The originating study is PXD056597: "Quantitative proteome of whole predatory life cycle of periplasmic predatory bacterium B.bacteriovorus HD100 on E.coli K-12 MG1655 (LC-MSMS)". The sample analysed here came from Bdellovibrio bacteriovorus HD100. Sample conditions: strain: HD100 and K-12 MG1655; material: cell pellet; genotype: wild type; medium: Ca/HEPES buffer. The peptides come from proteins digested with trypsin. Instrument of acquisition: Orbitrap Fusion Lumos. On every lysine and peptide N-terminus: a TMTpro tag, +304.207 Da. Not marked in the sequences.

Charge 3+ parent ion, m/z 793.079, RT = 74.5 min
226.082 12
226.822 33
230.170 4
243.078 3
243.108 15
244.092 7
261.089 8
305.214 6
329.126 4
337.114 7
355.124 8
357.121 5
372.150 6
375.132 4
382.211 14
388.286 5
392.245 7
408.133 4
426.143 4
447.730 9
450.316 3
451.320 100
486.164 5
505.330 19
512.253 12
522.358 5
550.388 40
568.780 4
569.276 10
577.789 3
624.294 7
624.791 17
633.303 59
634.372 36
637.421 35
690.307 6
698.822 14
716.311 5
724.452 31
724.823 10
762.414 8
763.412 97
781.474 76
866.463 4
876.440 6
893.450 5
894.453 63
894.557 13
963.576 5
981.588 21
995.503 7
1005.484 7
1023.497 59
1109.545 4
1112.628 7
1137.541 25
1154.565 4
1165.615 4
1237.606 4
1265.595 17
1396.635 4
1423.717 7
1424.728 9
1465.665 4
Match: SIEEMENQMSLGSSVK
Match confidence: 99%
Modified residues: only the fixed ones | Monoisotopic mass: 2376.2162 Da | Bonds covered: 15 of 15 | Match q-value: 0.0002 | Protein's organism: Bdellovibrio bacteriovorus | Neutral mass: 2376.215 Da | Order not shown by the fragments: none
Fragment assignments:
* 226.082 = internal EN-H2O
* 243.078 = internal EM-H2O
* 243.108 = internal NQ
* 244.092 = internal EN
* 261.089 = internal EM
* 305.214 = cleaved tag
* 357.121 = internal MEN-H2O
* 372.150 = internal ENQ
* 375.132 = internal MEN
* 392.245 = b1+
* 451.320 = y1+
* 505.330 = b2+
* 550.388 = y2+
* 634.372 = b3+
* 637.421 = y3+
* 724.452 = y4+
* 763.412 = b4+
* 781.474 = y5+
* 866.463 = a5+
* 876.440 = b5-H2O+
* 894.453 = b5+
* 894.557 = y6+
* 963.576 = y7-H2O+
* 981.588 = y7+
* 995.503 = a6+
* 1005.484 = b6-H2O+
* 1023.497 = b6+
* 1109.545 = a7+
* 1112.628 = y8+
* 1137.541 = b7+
* 1237.606 = a8+
* 1265.595 = b8+
* 1396.635 = b9+
* 1465.665 = b10-H2O+